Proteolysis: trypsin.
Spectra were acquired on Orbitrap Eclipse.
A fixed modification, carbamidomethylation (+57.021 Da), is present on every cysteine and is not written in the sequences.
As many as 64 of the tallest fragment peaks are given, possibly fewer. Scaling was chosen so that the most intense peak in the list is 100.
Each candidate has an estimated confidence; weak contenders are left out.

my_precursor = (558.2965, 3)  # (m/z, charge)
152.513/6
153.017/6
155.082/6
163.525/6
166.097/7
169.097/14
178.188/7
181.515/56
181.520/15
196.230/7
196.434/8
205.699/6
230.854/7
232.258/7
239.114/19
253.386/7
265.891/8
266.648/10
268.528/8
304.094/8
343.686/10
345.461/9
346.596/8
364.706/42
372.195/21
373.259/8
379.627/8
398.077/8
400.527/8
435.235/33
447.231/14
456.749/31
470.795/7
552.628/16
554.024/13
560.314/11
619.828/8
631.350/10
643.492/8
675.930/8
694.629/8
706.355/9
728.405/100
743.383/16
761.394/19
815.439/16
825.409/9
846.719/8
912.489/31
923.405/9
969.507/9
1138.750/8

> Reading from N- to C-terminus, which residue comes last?
Arginine, symbol R.

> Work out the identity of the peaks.
447.23 [y4], 560.31 [y5], 631.35 [y6], 728.41 [y7], 364.71 [y7 2+], 815.44 [y8], 912.49 [y9], 456.75 [y9 2+], 969.51 [y10], 619.83 [y13 2+], 239.11 [b2], 435.24 [b4], 266.65 [b5 2+], 761.39 [b8], 343.69 [b7-H2O 2+], 743.38 [b8-H2O], 372.20 [b8-H2O 2+], 155.08 [int. GP], 169.10 [int. PA]

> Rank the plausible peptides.
  HTPVPATGPSPALQSGR (prob. 99%)

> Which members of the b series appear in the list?
b2, b4, b5 and b8.

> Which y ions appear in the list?
y4, y5, y6, y7, y8, y9, y10 and y13.